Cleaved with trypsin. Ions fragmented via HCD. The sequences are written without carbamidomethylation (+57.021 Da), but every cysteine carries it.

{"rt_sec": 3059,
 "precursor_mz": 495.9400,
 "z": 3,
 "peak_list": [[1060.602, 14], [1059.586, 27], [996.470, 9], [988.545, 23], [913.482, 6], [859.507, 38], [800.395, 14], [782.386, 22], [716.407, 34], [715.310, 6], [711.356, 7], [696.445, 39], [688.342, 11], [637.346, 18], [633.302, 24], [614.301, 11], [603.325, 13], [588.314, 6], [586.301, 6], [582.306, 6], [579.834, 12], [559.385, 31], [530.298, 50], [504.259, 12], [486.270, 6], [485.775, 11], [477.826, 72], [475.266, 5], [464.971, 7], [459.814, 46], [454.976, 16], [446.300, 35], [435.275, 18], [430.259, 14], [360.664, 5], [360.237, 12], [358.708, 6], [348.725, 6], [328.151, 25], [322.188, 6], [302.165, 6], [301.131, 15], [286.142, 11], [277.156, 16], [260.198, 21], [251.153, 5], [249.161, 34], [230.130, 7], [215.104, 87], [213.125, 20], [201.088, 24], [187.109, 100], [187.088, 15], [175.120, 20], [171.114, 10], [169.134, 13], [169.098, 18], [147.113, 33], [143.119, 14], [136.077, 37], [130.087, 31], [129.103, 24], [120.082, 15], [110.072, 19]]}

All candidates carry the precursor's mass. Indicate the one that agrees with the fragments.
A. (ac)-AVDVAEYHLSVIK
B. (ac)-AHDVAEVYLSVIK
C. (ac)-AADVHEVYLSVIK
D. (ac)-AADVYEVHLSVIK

Answer: A, (ac)-AVDVAEYHLSVIK.

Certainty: 99%
Matched peaks: y1 (147.113) | y2 (260.198) | y4 (446.300) | y5 (559.385) | y6 (696.445) | y6^2 (348.725) | y7 (859.507) | y7^2 (430.259) | y8 (988.545) | y9 (1059.586) | y9^2 (530.298) | y10^2 (579.834) | y11^2 (637.346) | b2 (213.125) | b3 (328.151) | y1-H2O (129.103) | y1-NH3 (130.087) | y8-H2O^2 (485.775) | y8-NH3^2 (486.270) | internal DVA (286.142) | imm. H (110.072) | imm. Y (136.077)